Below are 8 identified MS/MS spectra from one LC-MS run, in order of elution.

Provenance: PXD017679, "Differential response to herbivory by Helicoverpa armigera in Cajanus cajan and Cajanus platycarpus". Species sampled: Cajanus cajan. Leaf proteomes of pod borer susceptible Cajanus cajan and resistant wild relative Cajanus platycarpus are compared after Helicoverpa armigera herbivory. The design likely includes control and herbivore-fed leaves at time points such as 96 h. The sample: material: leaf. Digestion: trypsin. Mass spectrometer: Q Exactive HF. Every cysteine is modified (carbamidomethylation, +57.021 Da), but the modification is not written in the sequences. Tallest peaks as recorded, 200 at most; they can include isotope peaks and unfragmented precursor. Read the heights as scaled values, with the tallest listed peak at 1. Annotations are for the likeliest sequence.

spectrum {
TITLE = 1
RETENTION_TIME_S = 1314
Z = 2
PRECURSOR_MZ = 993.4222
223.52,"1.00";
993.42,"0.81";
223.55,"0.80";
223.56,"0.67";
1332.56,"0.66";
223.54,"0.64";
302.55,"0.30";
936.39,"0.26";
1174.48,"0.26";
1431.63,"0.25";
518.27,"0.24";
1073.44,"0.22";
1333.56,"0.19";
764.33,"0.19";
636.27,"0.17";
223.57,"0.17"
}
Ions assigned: {"518.27": "y(4)+", "636.27": "b(6)-H2O+", "764.33": "y(6)+", "936.39": "y(8)+", "993.42": "precursor++", "1073.44": "y(9)+", "1174.48": "y(10)+", "1332.56": "y(12)+", "1333.56": "y(12)+ iso1", "1431.63": "y(13)+"}
Sequence: SNDHTVSATHGDMDQNTR, 0.90
Calculated monoisotopic mass: 1984.8293 Da | Bond coverage: 7 of 17 | Neutral mass: 1984.830 Da

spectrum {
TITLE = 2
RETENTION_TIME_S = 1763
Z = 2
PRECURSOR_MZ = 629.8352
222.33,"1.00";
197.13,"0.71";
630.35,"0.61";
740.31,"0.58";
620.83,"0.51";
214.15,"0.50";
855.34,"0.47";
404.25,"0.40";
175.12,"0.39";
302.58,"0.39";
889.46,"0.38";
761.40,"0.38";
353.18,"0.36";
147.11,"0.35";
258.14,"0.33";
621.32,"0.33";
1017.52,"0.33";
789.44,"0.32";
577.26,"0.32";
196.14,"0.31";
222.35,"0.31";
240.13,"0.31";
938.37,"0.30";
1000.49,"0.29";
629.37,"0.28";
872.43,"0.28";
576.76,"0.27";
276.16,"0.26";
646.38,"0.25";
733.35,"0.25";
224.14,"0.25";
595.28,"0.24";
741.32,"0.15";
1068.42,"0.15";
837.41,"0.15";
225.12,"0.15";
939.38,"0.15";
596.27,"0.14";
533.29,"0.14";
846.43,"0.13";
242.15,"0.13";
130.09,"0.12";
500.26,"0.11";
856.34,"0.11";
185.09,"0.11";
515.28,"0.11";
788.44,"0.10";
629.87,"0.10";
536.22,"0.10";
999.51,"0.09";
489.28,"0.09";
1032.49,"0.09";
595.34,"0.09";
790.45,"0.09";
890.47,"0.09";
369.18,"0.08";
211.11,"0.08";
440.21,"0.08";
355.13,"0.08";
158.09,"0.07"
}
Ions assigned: {"130.09": "y(1)-NH3+", "147.11": "y(1)+", "214.15": "a(2)+", "224.14": "b(2)-H2O+", "225.12": "b(2)-NH3+", "242.15": "b(2)+", "258.14": "y(2)-H2O+", "276.16": "y(2)+", "353.18": "b(3)-NH3+", "404.25": "y(3)+", "500.26": "y(8)-H2O++", "515.28": "y(4)-H2O+", "533.29": "y(4)+", "595.28": "b(5)-H2O+", "596.27": "b(5)-NH3+", "620.83": "precursor-H2O++", "621.32": "precursor-NH3++", "646.38": "y(5)+", "761.40": "y(6)+", "837.41": "b(7)-H2O+", "872.43": "y(7)-NH3+", "889.46": "y(7)+", "890.47": "y(7)+ iso1", "999.51": "y(8)-H2O+", "1000.49": "y(8)-NH3+", "1017.52": "y(8)+"}
Sequence: QLQQDIEKEK, 0.99
Calculated monoisotopic mass: 1257.6565 Da | Bond coverage: 8 of 9 | Neutral mass: 1257.656 Da
Another precursor seems to contribute: LNDAIEDEGKR, 2+, precursor 630.31. Ions: y(1)+ 175.12, y(4)+ 489.28, y(6)+ 733.35, y(7)+ 846.43, y(9)+ 1032.49

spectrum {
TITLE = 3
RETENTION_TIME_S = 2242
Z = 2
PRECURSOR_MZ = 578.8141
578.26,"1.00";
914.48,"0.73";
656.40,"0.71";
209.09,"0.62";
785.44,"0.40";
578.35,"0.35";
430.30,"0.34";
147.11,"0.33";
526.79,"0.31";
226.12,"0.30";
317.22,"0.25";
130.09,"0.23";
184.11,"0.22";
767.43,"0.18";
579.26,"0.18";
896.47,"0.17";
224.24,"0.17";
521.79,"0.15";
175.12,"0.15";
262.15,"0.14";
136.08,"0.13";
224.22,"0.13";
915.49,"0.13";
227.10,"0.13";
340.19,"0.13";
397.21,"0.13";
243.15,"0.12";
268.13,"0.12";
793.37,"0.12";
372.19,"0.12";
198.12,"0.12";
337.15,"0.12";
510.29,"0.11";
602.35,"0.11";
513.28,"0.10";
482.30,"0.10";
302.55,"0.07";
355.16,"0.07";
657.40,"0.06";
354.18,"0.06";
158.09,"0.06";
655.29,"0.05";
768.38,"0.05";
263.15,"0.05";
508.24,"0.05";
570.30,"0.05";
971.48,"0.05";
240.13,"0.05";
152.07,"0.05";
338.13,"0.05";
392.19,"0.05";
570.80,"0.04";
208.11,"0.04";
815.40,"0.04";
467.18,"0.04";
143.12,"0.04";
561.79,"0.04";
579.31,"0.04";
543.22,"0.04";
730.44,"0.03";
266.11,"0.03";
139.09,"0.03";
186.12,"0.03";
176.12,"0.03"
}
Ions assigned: {"130.09": "y(1)-NH3+", "147.11": "y(1)+", "209.09": "int(EP-H2O)", "226.12": "b(2)-NH3+", "227.10": "int(EP)", "243.15": "b(2)+", "317.22": "y(3)+", "340.19": "int(PEL)", "354.18": "b(3)-H2O+", "355.16": "b(3)-NH3+", "372.19": "b(3)+", "397.21": "int(PELG)", "430.30": "y(4)+", "510.29": "int(PELGI)", "513.28": "y(9)-NH3++", "521.79": "y(9)++", "570.30": "precursor-NH3++", "570.80": "precursor-NH3++ iso1", "656.40": "y(6)+", "657.40": "y(6)+ iso1", "767.43": "y(7)-H2O+", "785.44": "y(7)+", "896.47": "y(8)-H2O+", "914.48": "y(8)+", "915.49": "y(8)+ iso1"}
Sequence: NKEEPELGIK, 0.99
Calculated monoisotopic mass: 1155.6136 Da | Bond coverage: 7 of 9 | Neutral mass: 1155.614 Da

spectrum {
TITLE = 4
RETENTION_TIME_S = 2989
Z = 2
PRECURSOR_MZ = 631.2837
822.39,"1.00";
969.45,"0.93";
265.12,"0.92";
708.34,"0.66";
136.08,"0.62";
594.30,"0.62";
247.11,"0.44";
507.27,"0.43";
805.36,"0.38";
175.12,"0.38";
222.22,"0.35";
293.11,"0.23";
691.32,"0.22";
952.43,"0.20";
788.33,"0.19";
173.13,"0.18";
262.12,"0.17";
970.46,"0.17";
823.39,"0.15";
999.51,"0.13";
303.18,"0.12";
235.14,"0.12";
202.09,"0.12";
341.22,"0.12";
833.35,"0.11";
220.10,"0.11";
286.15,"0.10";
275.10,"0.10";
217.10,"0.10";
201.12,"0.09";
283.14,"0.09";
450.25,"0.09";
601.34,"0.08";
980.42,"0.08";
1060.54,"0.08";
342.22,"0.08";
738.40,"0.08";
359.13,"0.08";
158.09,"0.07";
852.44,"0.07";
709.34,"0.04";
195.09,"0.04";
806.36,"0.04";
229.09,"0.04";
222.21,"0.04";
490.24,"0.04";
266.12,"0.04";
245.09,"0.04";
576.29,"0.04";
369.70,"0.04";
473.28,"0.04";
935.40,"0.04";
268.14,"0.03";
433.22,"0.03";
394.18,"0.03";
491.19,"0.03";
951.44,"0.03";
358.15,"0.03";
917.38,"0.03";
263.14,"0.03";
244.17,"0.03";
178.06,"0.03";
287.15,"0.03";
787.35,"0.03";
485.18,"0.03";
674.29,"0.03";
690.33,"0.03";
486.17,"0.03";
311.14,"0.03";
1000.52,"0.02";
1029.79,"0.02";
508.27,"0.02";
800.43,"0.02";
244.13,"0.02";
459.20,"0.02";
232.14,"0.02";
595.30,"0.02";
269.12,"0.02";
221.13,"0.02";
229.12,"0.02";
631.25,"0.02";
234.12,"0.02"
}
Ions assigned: {"136.08": "immonium Y", "158.09": "y(1)-NH3+", "175.12": "y(1)+", "229.09": "int(NN)", "234.12": "int(FN-CO)", "262.12": "int(FN)", "265.12": "a(2)+", "266.12": "a(2)+ iso1", "275.10": "b(2)-H2O+", "283.14": "int(YF-CO)", "286.15": "y(2)-NH3+", "293.11": "b(2)+", "303.18": "y(2)+", "311.14": "int(YF)", "433.22": "y(3)-NH3+", "450.25": "y(3)+", "490.24": "y(4)-NH3+", "507.27": "y(4)+", "508.27": "y(4)+ iso1", "576.29": "y(5)-H2O+", "594.30": "y(5)+", "595.30": "y(5)+ iso1", "690.33": "y(6)-H2O+", "691.32": "y(6)-NH3+", "708.34": "y(6)+", "709.34": "y(6)+ iso1", "805.36": "y(7)-NH3+", "806.36": "y(7)-NH3+ iso1", "822.39": "y(7)+", "823.39": "y(7)+ iso1", "951.44": "y(8)-H2O+", "952.43": "y(8)-NH3+", "969.45": "y(8)+", "970.46": "y(8)+ iso1"}
Sequence: EYFNNSGFQR, 0.99
Calculated monoisotopic mass: 1260.5523 Da | Bond coverage: 8 of 9 | Neutral mass: 1260.553 Da

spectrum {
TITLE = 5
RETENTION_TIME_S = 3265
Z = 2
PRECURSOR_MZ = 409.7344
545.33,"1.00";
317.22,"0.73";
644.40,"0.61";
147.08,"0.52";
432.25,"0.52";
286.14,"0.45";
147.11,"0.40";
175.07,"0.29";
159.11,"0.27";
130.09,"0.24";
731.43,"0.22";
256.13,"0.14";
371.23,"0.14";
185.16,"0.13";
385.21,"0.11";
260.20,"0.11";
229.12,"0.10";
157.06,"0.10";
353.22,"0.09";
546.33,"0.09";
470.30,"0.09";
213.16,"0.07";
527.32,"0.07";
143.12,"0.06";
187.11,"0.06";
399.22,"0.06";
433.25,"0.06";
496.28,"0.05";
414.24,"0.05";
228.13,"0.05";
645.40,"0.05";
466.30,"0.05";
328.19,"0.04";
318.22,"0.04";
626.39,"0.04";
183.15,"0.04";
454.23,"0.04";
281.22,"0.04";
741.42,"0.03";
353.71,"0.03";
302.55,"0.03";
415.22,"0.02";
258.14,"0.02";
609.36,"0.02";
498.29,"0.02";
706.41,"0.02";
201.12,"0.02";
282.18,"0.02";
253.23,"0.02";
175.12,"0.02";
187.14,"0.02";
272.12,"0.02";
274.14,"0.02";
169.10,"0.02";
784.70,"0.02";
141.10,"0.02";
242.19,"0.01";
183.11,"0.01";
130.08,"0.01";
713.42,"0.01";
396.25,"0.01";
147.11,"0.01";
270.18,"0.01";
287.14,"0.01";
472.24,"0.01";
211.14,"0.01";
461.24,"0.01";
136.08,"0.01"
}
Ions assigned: {"130.09": "y(1)-NH3+", "147.08": "a(2)+", "147.11": "y(1)+", "157.06": "b(2)-H2O+", "159.11": "int(SV-CO)", "169.10": "int(SV-H2O)", "175.07": "b(2)+", "187.11": "int(SV)", "201.12": "int(DL-CO)", "229.12": "int(DL)", "242.19": "y(2)-H2O+", "256.13": "b(3)-H2O+", "258.14": "int(SVA)", "260.20": "y(2)+", "270.18": "int(VAV)", "274.14": "b(3)+", "286.14": "int(AVD)", "287.14": "int(AVD) iso1", "328.19": "int(VDL)", "385.21": "int(VAVD)", "399.22": "int(AVDL)", "527.32": "y(5)-H2O+", "545.33": "y(5)+", "546.33": "y(5)+ iso1", "626.39": "y(6)-H2O+", "644.40": "y(6)+", "645.40": "y(6)+ iso1", "713.42": "y(7)-H2O+", "731.43": "y(7)+"}
Sequence: SSVAVDLK, 0.98
Calculated monoisotopic mass: 817.4545 Da | Bond coverage: 5 of 7 | Neutral mass: 817.454 Da

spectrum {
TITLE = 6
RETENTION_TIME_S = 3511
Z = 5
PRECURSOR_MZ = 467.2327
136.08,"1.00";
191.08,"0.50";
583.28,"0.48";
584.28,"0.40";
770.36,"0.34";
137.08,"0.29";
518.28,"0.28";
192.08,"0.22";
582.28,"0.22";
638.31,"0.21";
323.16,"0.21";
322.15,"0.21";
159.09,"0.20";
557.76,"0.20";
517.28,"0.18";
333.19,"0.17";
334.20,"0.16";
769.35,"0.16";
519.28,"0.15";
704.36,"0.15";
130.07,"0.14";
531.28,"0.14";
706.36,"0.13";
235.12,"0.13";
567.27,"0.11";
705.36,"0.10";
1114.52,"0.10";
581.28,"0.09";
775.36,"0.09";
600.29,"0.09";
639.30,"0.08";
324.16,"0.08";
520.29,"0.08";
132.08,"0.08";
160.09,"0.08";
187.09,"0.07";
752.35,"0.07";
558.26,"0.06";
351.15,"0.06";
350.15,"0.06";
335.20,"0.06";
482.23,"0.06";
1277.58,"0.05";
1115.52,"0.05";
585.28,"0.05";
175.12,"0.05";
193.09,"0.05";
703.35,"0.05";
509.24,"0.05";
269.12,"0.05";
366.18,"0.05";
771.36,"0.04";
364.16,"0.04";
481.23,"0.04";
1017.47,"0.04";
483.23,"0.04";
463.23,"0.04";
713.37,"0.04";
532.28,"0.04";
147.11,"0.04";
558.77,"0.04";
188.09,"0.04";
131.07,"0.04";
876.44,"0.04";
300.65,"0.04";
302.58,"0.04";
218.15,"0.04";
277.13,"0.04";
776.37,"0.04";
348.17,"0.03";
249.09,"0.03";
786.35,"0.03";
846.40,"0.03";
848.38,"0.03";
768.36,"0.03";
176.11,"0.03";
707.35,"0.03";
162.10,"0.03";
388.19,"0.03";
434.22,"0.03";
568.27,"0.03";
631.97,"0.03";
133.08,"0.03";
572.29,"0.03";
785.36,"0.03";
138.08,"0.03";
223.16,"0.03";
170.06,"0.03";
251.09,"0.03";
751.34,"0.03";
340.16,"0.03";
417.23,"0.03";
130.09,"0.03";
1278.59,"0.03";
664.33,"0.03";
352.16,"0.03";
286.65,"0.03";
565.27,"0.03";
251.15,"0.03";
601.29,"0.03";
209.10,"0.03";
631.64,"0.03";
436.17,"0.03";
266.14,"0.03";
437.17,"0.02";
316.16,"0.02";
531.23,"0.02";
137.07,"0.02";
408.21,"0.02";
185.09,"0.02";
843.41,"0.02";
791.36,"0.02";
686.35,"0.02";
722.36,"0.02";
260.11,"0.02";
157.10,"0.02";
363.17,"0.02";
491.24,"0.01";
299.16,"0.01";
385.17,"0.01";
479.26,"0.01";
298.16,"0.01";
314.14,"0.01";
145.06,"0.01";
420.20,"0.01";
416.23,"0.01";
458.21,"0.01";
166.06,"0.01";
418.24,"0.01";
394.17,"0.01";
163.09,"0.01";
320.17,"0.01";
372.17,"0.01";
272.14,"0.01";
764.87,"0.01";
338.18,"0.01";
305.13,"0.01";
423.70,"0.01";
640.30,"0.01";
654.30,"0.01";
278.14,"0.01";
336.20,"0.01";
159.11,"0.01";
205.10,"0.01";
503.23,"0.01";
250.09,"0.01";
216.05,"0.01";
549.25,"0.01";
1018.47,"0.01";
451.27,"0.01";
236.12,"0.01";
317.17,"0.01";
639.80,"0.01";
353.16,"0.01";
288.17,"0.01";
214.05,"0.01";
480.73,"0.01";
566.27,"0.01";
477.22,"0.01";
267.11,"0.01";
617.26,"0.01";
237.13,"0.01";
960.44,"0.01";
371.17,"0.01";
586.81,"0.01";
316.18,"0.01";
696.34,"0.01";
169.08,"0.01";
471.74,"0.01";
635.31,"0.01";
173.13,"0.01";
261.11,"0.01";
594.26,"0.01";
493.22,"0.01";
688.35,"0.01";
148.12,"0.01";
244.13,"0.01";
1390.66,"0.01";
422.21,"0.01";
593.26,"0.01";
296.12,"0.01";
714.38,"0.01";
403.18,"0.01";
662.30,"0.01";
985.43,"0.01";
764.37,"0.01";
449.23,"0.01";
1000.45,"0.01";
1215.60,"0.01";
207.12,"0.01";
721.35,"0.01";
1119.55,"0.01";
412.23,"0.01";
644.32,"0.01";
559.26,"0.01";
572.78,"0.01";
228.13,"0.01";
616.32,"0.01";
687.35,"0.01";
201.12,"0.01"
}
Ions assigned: {"136.08": "immonium Y", "137.08": "immonium Y iso1", "138.08": "immonium Y iso2", "159.11": "a(2)+", "175.12": "y(1)+", "244.13": "b(3)+", "269.12": "int(PGN)", "272.14": "y(2)-NH3+", "340.16": "int(PGNA)", "348.17": "int(HEV-H2O)", "364.16": "int(PHE)", "366.18": "int(HEV)", "372.17": "y(10)+++", "388.19": "y(6)++", "403.18": "y(3)-NH3+", "420.20": "y(3)+", "423.70": "y(7)++", "463.23": "int(VPHE)", "471.74": "b(9)++", "477.22": "int(PGNAH)", "479.26": "int(EVHI)", "480.73": "y(8)++", "509.24": "y(9)++", "549.25": "y(10)-NH3++", "557.76": "y(10)++", "558.26": "y(10)++ iso1", "558.77": "y(10)++ iso2", "559.26": "y(10)++ iso3", "567.27": "y(4)+", "568.27": "y(4)+ iso1", "600.29": "int(PHEVH)", "601.29": "int(PHEVH) iso1", "631.64": "y(16)+++", "631.97": "y(16)+++ iso1", "638.31": "y(5)+", "713.37": "int(PHEVHI)", "714.38": "int(PHEVHI) iso1", "764.37": "y(13)++", "764.87": "y(13)++ iso1", "775.36": "y(6)+", "776.37": "y(6)+ iso1", "846.40": "y(7)+", "1000.45": "y(9)-NH3+", "1017.47": "y(9)+", "1018.47": "y(9)+ iso1", "1114.52": "y(10)+", "1115.52": "y(10)+ iso1", "1277.58": "y(11)+", "1278.59": "y(11)+ iso1", "1390.66": "y(12)+"}
Sequence: VSGVPHEVHIYPGNAHAFMNR, 0.99
Calculated monoisotopic mass: 2331.1331 Da | Bond coverage: 14 of 20 | Neutral mass: 2331.127 Da

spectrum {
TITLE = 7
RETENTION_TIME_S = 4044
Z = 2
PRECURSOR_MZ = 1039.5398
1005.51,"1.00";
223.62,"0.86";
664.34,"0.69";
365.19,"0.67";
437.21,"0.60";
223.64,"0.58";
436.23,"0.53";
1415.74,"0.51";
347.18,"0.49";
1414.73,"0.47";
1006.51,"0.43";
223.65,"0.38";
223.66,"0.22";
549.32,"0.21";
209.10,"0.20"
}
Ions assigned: {"209.10": "int(HA)", "347.18": "b(3)-H2O+", "365.19": "b(3)+", "436.23": "b(4)+", "437.21": "int(HALD)", "549.32": "b(5)+", "664.34": "b(6)+", "1005.51": "y(10)+", "1006.51": "y(10)+ iso1", "1414.73": "y(14)+", "1415.74": "y(14)+ iso1"}
Sequence: NIHALDPQAIPTTAAMQSAK, 0.90
Calculated monoisotopic mass: 2077.0626 Da | Bond coverage: 5 of 19 | Neutral mass: 2077.065 Da

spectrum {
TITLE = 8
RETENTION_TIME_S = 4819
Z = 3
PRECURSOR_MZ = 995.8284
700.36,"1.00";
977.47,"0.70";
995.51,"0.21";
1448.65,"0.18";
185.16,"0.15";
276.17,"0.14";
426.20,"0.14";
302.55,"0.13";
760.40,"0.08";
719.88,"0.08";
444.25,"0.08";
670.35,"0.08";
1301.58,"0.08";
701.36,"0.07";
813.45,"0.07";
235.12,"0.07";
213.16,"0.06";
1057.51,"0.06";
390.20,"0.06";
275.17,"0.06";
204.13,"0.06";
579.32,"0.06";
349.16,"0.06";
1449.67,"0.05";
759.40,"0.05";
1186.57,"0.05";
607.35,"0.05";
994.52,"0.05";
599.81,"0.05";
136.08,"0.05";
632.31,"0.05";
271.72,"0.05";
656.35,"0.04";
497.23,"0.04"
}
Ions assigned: {"185.16": "a(2)+", "204.13": "y(2)+", "213.16": "b(2)+", "235.12": "int(PH)", "275.17": "y(3)+", "276.17": "int(FK)", "349.16": "int(PHN)", "390.20": "y(4)+", "426.20": "int(PGGVD)", "497.23": "int(PGGVDA)", "670.35": "b(12)++", "700.36": "y(8)+", "701.36": "y(8)+ iso1", "719.88": "b(13)++", "760.40": "b(14)-H2O++", "813.45": "y(9)+", "1057.51": "y(11)+", "1301.58": "y(13)+", "1448.65": "y(14)+"}
Sequence: IVFKNNAGFPHNVVFDEDEIPGGVDAGK, 0.90
Calculated monoisotopic mass: 2984.4668 Da | Bond coverage: 11 of 27 | Neutral mass: 2984.463 Da